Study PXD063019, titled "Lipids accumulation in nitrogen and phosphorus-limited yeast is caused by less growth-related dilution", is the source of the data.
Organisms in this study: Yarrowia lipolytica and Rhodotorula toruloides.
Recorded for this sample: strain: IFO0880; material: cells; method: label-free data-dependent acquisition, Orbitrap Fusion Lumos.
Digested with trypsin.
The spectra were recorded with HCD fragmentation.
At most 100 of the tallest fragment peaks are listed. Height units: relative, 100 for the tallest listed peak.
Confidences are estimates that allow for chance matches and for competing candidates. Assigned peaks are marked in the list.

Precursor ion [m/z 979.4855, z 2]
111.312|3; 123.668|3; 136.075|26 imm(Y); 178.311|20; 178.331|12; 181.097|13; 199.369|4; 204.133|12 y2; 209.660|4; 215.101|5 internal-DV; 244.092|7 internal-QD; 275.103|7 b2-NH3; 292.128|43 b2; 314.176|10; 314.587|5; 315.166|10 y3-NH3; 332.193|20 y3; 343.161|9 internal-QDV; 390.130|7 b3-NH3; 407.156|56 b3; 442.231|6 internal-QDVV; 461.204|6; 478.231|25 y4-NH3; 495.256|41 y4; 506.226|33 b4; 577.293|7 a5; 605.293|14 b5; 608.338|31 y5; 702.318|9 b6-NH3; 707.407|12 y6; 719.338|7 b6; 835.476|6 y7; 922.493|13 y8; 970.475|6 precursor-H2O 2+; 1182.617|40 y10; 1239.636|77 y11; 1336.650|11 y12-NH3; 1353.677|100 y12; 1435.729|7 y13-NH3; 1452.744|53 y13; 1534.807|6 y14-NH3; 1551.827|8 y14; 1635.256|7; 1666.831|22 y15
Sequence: YQDVVNGPYSQVLYQGK - 0.99
Modifications: none | Formula: C89H132N22O28 | Theoretical neutral mass: 1956.9581 Da | Precursor mass error: -0.9 ppm | Matched intensity: 90% | Cleavages seen: 13 of 16 | Neutral mass: 1956.956 Da | Order taken from the database: Y1-Q2, P8-Y9, G16-K17